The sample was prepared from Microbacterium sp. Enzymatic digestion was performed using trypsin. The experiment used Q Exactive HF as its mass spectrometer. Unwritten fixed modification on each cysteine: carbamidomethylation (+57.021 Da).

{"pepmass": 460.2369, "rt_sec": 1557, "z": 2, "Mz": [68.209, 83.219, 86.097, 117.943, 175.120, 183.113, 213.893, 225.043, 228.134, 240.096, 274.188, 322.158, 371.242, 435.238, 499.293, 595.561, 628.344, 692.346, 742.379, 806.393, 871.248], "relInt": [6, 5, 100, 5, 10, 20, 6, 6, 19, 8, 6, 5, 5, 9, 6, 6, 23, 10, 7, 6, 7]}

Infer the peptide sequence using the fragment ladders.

Precursor m/z = 460.2369, charge = 2+, neutral mass = 918.459 Da.

y series read C-terminus first; origin at water plus a proton (19.018):
y1 175.120: +156.102 = R
y2 322.158: +147.038 = M(+15.99)
y3 435.238: +113.080 = L/I
y5 692.346: +257.108 = a gap that could be A + W, or E + Q
y6 806.393: +114.047 = N
Last y ion to whole peptide (MH+): 113.07 = L/I

These singly charged ions give only part of the sequence: LN[257.108 Da]LM[+15.9949]R. Mass does not tell L from I, so L stands for either.

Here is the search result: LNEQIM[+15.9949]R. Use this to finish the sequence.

- EQ: calculated 257.101, observed 257.108
Total: 918.459 Da calculated, 918.459 Da from the precursor.

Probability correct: 99%
What each peak is: L/I immonium 86.097 | y1 175.120 | b2 228.134 | y2 322.158 | y3-CH4SO 371.242 | y3 435.238 | y5-CH4SO 628.344 | y5 692.346 | y6 806.393